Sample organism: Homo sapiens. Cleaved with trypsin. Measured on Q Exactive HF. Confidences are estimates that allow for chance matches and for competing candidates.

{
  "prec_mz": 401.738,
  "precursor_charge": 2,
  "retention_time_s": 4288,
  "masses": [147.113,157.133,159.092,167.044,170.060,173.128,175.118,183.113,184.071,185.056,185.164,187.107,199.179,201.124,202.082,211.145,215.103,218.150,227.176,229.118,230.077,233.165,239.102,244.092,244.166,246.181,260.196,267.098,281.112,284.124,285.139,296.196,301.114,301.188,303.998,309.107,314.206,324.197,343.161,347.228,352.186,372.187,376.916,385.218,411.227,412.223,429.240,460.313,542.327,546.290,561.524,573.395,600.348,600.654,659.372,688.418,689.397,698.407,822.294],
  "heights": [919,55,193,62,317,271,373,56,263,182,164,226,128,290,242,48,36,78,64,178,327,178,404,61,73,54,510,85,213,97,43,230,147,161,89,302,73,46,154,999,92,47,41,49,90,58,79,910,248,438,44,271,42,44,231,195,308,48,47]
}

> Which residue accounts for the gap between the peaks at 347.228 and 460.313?
The spacing comes out at 113.085. That corresponds to leucine or isoleucine (L/I), residue mass 113.084.

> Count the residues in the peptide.
The peptide is 7 residues long.

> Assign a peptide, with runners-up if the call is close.
#1 NDLISIK, confident, 99%

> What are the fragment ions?
| m/z | ion |
|---|---|
| 147.113 | y1+ |
| 202.082 | a2+ |
| 230.077 | b2+ |
| 260.196 | y2+ |
| 296.196 | int LIS-H2O |
| 314.206 | int LIS |
| 343.161 | b3+ |
| 347.228 | y3+ |
| 460.313 | y4+ |
| 573.395 | y5+ |
| 688.418 | y6+ |

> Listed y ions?
y1, y2, y3, y4, y5 and y6.